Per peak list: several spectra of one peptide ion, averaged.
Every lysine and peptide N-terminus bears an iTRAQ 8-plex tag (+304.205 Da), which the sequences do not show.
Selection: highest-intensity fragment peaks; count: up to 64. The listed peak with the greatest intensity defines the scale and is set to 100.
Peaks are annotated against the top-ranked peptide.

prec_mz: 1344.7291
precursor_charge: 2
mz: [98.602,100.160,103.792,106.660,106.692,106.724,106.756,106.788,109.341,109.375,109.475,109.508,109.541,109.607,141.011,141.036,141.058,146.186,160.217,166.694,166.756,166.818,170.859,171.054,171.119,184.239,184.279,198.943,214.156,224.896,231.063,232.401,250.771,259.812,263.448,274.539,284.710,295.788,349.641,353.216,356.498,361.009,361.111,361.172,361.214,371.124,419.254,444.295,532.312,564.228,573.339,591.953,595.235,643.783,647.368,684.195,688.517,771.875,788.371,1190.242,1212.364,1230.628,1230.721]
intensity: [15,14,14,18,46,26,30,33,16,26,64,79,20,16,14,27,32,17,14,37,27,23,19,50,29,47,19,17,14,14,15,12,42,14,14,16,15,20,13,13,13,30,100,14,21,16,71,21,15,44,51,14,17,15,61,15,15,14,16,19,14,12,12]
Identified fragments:
- 419.254: b1
- 647.368: b3
- 573.339: y5
- 444.295: y4
Candidate: NIDFAQAAGLPLAIETADEGLVR
Probability correct: 60%

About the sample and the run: Sample origin: Arabidopsis thaliana. The fragmentation method was HCD.